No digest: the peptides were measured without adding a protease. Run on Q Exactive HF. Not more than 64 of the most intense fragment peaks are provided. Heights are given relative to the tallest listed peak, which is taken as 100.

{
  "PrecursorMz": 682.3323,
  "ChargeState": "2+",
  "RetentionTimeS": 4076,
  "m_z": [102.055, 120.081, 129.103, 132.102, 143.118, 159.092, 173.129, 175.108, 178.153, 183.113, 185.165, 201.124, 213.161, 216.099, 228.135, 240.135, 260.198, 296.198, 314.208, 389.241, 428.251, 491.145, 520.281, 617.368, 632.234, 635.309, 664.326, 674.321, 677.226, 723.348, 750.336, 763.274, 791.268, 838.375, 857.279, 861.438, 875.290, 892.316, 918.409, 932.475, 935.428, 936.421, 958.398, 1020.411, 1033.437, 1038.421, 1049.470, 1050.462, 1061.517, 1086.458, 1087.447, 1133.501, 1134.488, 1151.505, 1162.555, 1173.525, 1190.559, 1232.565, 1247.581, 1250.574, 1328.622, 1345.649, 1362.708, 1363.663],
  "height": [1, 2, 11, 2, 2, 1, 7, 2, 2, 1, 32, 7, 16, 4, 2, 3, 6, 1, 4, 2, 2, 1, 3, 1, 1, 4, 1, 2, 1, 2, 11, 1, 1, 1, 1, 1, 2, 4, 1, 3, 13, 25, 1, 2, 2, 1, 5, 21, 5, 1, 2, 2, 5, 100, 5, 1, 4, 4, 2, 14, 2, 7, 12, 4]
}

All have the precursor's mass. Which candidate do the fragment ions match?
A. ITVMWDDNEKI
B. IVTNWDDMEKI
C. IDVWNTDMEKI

Result: B, IVTNWDDMEKI. b and y ion matches: 7 for A, 14 for B and 7 for C.

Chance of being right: 0.99
Assigned peaks:
m/z 132.102: y1
m/z 260.198: y2
m/z 389.241: y3
m/z 520.281: y4
m/z 635.309: y5
m/z 750.336: y6
m/z 936.421: y7
m/z 1050.462: y8
m/z 1151.505: y9
m/z 1250.574: y10
m/z 213.161: b2
m/z 314.208: b3
m/z 428.251: b4
m/z 1232.565: b10
m/z 918.409: y7-H2O
m/z 1033.437: y8-NH3
m/z 1133.501: y9-H2O
m/z 1134.488: y9-NH3
m/z 296.198: b3-H2O
m/z 958.398: b8-NH3
m/z 1086.458: b9-H2O
m/z 1087.447: b9-NH3
m/z 185.165: a2
m/z 1363.663: precursor
m/z 173.129: int. VT-CO
m/z 183.113: int. VT-H2O
m/z 201.124: int. VT
m/z 216.099: int. TN
m/z 491.145: int. DDME
m/z 102.055: immonium E
m/z 159.092: immonium W